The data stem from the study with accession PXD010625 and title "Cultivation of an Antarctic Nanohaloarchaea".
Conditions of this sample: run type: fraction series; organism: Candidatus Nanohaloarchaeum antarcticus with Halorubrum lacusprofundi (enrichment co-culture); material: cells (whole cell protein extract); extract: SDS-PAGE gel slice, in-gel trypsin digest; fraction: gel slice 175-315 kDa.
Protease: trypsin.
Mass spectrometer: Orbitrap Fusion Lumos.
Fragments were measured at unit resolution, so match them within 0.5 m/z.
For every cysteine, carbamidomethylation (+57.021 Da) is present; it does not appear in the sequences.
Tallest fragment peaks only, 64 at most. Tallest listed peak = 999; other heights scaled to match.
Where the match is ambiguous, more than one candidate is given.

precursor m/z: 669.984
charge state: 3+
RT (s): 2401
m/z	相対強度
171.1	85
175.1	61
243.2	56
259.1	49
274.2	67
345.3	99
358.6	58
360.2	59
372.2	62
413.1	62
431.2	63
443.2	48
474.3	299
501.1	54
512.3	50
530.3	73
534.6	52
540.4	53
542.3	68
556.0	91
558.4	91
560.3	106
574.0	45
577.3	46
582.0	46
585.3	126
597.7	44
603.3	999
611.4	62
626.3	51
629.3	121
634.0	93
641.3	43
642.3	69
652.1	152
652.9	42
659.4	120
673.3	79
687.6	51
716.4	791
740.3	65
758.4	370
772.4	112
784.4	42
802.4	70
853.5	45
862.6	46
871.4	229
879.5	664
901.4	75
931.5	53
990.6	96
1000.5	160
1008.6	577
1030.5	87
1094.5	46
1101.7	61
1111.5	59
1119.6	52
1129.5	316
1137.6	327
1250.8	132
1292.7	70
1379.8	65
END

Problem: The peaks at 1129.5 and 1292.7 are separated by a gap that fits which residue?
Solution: Gap of 163.2 observed, consistent with residue mass 163.1 for tyrosine (Y).

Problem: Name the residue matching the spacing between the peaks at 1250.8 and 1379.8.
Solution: A difference of 129.0 is observed; it matches glutamate (E), residue mass 129.0.

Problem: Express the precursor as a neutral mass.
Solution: Result 2006.930 Da; calc: (m/z − 1.00728) × 3.

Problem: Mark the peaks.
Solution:
* 175.1 = y1 +R
* 274.2 = y2 +V
* 345.3 = y3 +A
* 474.3 = y4 +E
* 603.3 = y5 +E
* 716.4 = y6 +I
* 879.5 = y7 +Y
* 1008.6 = y8 +E
* 1137.6 = y9 +E
* 1250.8 = y10 +L
* 1379.8 = y11 +E
* 443.2 = b4
* 558.4 = b5 +D
* 629.3 = b6 +A
* 758.4 = b7 +E
* 871.4 = b8 +L
* 1000.5 = b9 +E
* 1129.5 = b10 +E
* 1292.7 = b11 +Y
* 585.3 = y5-H2O
* 862.6 = y7-NH3
* 990.6 = y8-H2O
* 1119.6 = y9-H2O
* 560.3 = y9-H2O 2+
* 611.4 = b6-H2O
* 740.3 = b7-H2O
* 853.5 = b8-H2O
* 1111.5 = b10-H2O
* 171.1 = a2
* 530.3 = a5

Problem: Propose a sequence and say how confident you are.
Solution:
1. VVEDDAELEEYIEEAVR [very high, 99%]

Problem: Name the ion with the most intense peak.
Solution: The ion y5 accounts for m/z 603.3: the last 5 residues (EEAVR), charge 1+.

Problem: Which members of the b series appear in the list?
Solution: b4, b5, b6, b7, b8, b9, b10 and b11.